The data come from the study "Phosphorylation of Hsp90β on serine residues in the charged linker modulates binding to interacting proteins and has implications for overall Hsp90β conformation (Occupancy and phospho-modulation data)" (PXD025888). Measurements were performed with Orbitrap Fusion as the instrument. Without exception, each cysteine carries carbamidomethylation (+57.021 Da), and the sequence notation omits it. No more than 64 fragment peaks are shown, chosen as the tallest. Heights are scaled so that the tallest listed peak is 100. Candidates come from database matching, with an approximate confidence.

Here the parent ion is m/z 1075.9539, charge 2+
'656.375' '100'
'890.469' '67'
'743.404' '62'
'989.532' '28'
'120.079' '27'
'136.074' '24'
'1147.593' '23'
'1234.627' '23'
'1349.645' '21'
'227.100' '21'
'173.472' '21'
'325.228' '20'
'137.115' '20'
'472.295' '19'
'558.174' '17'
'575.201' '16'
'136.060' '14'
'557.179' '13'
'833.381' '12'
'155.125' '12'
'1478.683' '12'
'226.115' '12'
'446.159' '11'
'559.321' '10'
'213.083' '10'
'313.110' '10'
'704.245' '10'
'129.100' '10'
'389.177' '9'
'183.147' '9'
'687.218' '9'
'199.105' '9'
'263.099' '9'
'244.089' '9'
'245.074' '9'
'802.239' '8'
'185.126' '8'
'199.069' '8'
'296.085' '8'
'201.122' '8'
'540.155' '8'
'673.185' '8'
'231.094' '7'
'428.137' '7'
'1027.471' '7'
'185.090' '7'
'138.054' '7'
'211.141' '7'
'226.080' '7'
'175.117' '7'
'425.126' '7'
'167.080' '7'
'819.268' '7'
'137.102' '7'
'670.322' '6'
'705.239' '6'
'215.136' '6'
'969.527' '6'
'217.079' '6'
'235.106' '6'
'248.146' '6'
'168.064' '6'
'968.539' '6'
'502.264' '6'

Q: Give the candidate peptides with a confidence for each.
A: {"FDS(+79.97)NEEDSASVFSPSFGLK(+8.01)": "near certain"}

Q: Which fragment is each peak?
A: 155.125: y1 | 325.228: y3 | 472.295: y4 | 559.321: y5 | 656.375: y6 | 743.404: y7 | 890.469: y8 | 989.532: y9 | 1147.593: y11 | 1234.627: y12 | 1349.645: y13 | 1478.683: y14 | 263.099: b2 | 673.185: b5 | 137.115: y1-18 | 446.159: b4-98 | 575.201: b5-98 | 704.245: b6-98 | 819.268: b7-98 | 235.106: a2 | 167.080: SP-18 internal | 185.090: SP internal | 217.079: ED-28 internal | 226.080: NE-18 internal | 244.089: NE internal | 245.074: ED internal | 389.177: PSFG internal | 502.264: PSFGL internal | 120.079: Imm-F | 705.239: b6-98 iso1

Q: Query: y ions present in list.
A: y1, y3, y4, y5, y6, y7, y8, y9, y11, y12, y13 and y14.

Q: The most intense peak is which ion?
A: The peak at m/z 656.375 belongs to y6, i.e. the last 6 residues (PSFGLK), charge 1+.